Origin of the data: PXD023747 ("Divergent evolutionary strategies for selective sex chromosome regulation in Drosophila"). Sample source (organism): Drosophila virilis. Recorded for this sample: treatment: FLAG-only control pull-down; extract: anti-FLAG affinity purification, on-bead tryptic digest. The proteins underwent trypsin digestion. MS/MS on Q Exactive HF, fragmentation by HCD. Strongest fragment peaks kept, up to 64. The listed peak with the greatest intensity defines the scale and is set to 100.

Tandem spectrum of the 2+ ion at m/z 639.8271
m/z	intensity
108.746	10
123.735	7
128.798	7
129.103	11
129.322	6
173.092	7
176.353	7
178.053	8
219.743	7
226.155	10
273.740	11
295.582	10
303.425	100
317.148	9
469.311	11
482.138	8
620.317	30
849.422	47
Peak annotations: y6 = 620.317 | y8 = 849.422 | b2 = 173.092 | b4 = 317.148
Proposed sequence: ATGSITQGYAPGR
Est. probability: 0.90
Alternative assignments: nothing close
Modified residues: none
Formula: C54H87N17O19
Monoisotopic mass: 1277.6364 Da
Precursor error: +2.5 ppm
Explained intensity: 31%
Bond coverage: 4 of 12
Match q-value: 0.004